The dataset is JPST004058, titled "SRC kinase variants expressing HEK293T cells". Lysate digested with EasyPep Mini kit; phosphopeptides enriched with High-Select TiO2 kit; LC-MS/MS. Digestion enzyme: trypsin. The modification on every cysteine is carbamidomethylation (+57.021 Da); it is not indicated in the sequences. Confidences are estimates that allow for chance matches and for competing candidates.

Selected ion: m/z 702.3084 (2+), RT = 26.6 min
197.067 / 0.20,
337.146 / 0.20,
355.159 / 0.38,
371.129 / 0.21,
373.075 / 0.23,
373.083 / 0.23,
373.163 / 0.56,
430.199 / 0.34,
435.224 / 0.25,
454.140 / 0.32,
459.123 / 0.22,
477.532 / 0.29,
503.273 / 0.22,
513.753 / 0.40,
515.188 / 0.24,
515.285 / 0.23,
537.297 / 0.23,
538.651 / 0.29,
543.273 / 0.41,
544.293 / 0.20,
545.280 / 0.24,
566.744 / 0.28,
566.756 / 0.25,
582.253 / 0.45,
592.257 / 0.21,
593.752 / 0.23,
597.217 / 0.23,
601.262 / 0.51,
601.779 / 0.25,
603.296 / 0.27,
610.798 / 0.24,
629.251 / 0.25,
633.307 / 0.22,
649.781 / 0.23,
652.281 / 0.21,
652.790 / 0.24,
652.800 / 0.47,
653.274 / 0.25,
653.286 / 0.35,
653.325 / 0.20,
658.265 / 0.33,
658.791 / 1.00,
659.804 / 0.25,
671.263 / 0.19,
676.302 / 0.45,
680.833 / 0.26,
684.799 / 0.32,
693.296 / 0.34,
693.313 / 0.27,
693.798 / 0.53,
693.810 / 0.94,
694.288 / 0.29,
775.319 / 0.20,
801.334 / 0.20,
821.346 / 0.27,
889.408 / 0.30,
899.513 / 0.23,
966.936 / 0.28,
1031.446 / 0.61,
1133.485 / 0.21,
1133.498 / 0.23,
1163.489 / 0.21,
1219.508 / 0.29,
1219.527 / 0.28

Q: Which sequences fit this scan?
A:
1) SPSTGLY(ph)DNLEK (confident, 99%)

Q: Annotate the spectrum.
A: 355.159: b4-18 | 430.199: b5 | 503.273: y4 | 515.188: TGLY(ph) internal | 515.285: a6 | 543.273: b6 | 566.756: y9^2+ | 601.262: y10-18^2+ | 649.781: y11-18^2+ | 653.325: parent-98^2+ | 658.791: y11^2+ | 693.296: parent-18^2+ | 693.798: parent-17^2+ | 1031.446: y8 | 1219.527: y10

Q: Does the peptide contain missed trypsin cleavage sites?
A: None present.